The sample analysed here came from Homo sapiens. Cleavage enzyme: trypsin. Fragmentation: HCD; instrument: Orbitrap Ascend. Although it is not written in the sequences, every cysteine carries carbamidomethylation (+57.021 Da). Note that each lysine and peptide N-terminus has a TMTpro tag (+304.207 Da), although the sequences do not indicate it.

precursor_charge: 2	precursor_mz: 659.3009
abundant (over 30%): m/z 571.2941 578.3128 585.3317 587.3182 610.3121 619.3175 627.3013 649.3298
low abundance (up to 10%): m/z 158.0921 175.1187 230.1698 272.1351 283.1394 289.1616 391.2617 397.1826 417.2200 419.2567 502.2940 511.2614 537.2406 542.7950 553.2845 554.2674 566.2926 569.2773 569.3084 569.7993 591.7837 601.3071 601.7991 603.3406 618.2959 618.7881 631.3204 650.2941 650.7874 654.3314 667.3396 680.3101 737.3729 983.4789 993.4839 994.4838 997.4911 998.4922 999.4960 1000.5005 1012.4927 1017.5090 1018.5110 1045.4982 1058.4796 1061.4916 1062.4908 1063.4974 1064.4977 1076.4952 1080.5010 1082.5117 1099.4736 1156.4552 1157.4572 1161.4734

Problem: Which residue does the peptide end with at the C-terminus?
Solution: Arginine (R).

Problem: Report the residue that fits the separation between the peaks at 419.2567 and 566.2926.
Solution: The gap equals 147.0359 and corresponds to methionine (M) with oxidation, which has a residue mass of 147.0354.

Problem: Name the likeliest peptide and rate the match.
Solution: NM[+15.9949]T[+79.9663]PGQNR (almost certain)

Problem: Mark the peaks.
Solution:
- 175.1187: y1
- 289.1616: y2
- 417.2200: y3
- 571.2941: y5
- 419.2567: b1
- 566.2926: b2
- 158.0921: y1-NH3
- 272.1351: y2-NH3
- 554.2674: y5-NH3
- 654.3314: y6-H3PO4
- 502.2940: b2-CH4SO
- 649.3298: b3-H3PO4
- 1045.4982: b7-H3PO4
- 391.2617: a1
- 610.3121: prec-H3PO4^2
- 627.3013: prec-CH4SO^2
- 650.2941: prec-H2O^2
- 650.7874: prec-NH3^2
- 283.1394: int(PGQ)
- 397.1826: int(PGQN)

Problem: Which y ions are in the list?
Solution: y1, y2, y3 and y5.

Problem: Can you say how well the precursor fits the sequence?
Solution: A theoretical m/z of 659.3007 puts the error at +0.3 ppm.

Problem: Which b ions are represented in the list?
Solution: b1 and b2.